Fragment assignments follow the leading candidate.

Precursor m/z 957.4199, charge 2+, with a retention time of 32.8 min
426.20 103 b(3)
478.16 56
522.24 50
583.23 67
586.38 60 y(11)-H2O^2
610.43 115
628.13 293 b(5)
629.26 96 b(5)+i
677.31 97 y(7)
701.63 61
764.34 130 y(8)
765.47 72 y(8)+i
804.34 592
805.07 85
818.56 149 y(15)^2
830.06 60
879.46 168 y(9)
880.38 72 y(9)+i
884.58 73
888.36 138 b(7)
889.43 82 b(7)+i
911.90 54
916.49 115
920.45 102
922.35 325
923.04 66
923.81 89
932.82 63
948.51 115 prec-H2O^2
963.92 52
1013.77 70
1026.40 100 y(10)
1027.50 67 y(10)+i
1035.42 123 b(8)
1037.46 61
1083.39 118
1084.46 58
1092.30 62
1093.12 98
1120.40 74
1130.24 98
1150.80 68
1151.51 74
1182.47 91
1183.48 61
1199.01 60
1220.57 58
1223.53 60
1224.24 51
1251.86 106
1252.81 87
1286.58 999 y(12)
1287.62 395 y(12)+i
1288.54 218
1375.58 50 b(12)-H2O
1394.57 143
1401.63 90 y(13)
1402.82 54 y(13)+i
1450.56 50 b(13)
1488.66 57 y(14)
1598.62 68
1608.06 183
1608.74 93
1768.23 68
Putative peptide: YDFSDPYFDSGVGM[Oxidation]AVK - 99%
Mass error: +3.3 ppm
Bond coverage: 9 of 16
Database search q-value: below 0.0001
From protein: Glutamine ABC transporter substrate-binding protein (B2M23_07330, A0AAC9QTI4)
Species: Eubacterium limosum
Stretches of unproven order: Y1-D2, P6-Y7, G11-G13, M14-K17

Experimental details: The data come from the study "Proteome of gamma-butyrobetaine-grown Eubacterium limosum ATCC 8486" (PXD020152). Sample organism: Eubacterium limosum. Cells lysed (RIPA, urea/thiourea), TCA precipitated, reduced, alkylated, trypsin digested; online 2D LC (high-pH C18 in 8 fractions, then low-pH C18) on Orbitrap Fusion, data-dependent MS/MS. The sample: strain: ATCC 8486; genome: CP019962.1; material: cells; treatment: gamma-butyrobetaine as growth substrate; dose: 50 mM; medium: defined anaerobic low salt medium. The enzyme used for digestion was trypsin. Instrument: Orbitrap Fusion. Fragments were measured at unit resolution, so match them within 0.5 m/z.